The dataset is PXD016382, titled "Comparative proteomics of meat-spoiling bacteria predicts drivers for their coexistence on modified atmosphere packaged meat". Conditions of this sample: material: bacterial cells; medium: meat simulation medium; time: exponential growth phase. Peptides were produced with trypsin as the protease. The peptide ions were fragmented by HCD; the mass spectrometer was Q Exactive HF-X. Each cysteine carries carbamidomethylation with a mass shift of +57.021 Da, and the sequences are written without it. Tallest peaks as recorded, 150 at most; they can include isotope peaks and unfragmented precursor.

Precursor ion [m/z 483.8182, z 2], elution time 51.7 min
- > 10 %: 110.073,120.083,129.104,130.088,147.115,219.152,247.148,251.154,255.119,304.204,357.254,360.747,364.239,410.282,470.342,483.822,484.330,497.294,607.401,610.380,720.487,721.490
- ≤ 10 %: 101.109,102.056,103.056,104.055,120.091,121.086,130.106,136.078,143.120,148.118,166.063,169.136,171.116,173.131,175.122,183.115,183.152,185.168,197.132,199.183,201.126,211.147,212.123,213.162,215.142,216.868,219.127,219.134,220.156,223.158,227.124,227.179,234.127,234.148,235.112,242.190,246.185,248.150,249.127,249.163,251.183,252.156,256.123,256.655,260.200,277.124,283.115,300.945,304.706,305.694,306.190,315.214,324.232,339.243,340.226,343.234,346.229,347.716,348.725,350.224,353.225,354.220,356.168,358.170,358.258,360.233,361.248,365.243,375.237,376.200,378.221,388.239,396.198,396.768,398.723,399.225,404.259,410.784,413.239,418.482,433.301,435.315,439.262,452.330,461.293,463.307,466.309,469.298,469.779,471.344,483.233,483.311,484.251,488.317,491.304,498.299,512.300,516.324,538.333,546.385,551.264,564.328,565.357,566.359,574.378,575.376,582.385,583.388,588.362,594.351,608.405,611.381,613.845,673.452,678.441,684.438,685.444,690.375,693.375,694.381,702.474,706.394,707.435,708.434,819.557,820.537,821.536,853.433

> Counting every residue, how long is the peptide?
8 residues in total.

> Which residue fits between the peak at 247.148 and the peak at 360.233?
Peak-to-peak difference 113.085; matches leucine or isoleucine (L/I), residue mass 113.084.

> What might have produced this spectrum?
FVLHLPLK
Match confidence: 99%

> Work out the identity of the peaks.
147.12 -> y1; 260.20 -> y2; 357.25 -> y3; 470.34 -> y4; 607.40 -> y5; 304.20 -> y5++; 720.49 -> y6; 360.75 -> y6++; 819.56 -> y7; 410.28 -> y7++; 247.15 -> b2; 360.23 -> b3; 497.29 -> b4; 610.38 -> b5; 305.69 -> b5++; 707.44 -> b6; 354.22 -> b6++; 129.10 -> y1-H2O; 130.09 -> y1-NH3; 242.19 -> y2-H2O; 339.24 -> y3-H2O; 340.23 -> y3-NH3; 452.33 -> y4-H2O; 219.15 -> a2; 469.30 -> a4; 582.39 -> a5; 183.15 -> int LP-CO; 185.17 -> int VL-CO; 211.15 -> int LP; 213.16 -> int VL; 223.16 -> int LH-CO; 251.15 -> int LH; 324.23 -> int LPL; 350.22 -> int VLH; 364.24 -> int LHL; 461.29 -> int LHLP; 463.31 -> int VLHL; 101.11 -> immonium K; 110.07 -> immonium H; 120.08 -> immonium F; 121.09 -> immonium F isotope; 130.11 -> y1-H2O isotope; 148.12 -> y1 isotope; 220.16 -> a2 isotope; 248.15 -> b2 isotope; 252.16 -> int LH isotope; 304.71 -> y5++ isotope; 358.26 -> y3 isotope; 361.25 -> y6++ isotope; 365.24 -> int LHL isotope; 410.78 -> y7++ isotope; 471.34 -> y4 isotope; 498.30 -> b4 isotope; 583.39 -> a5 isotope; 608.41 -> y5 isotope; 611.38 -> b5 isotope; 708.43 -> b6 isotope; 721.49 -> y6 isotope

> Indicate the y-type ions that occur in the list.
y1, y2, y3, y4, y5, y6 and y7.

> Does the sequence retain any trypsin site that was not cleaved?
Count: 0.

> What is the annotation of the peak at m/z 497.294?
Assignment for m/z 497.294: b4, i.e. the first 4 residues (FVLH), charge 1+.

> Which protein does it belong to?
histidine kinase (CKN69_02335, A0A2R8A407, Carnobacterium divergens), residues 363 to 370 (other genes whose proteins hold it: 1).